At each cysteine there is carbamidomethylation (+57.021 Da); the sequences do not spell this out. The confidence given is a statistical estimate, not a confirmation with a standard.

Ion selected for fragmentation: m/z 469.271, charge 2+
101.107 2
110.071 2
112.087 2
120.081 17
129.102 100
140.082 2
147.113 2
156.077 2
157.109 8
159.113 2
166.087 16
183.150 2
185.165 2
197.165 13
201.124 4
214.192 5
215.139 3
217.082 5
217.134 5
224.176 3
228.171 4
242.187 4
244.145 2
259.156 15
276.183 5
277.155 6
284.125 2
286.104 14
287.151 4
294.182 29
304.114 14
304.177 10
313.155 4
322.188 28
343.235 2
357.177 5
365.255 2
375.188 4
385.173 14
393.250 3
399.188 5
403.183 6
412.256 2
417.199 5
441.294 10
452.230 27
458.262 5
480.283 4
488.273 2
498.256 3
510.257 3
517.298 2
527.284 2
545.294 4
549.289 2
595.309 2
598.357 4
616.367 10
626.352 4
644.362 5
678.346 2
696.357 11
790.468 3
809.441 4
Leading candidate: KITDSVKF 0.99
Formula: C43H72N10O13; Cleavages seen: 7 of 7; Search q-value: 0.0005; Protein: Small ribosomal subunit protein eS4 (rps-4, Q9N3X2); Residues: 167-174; Protein's organism: Caenorhabditis elegans
Fragment matches: {"a1": 101.107, "imm. F": 120.081, "y1": 166.087, "a2": 214.192, "b2-H2O": 224.176, "b2": 242.187, "y2-NH3": 277.155, "internal TDS-H2O": 286.104, "y2": 294.182, "internal TDS": 304.114, "b3": 343.235, "y3": 393.250, "internal TDSV": 403.183, "internal ITDS": 417.199, "b4": 458.262, "y4": 480.283, "a5": 517.298, "b5-H2O": 527.284, "b5": 545.294, "y5": 595.309, "a6": 616.367, "b6-H2O": 626.352, "b6": 644.362, "y6-H2O": 678.346, "y6": 696.357, "y7": 809.441}

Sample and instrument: Sample species: Caenorhabditis elegans. Experimental condition: strain: syp-4::ha(ie29); gfp::cosa-1(meIs8); genotype: HA-tagged SYP-4, GFP-tagged COSA-1; material: meiotic nuclei from germline; time: young adult (48 hours after L1); medium: peptone-enriched nematode growth medium with E. coli OP50; treatment: bait: anti-HA antibody (SYP-4::HA); extract: anti-HA immunoprecipitation, in-gel digestion. The sample was digested using chymotrypsin.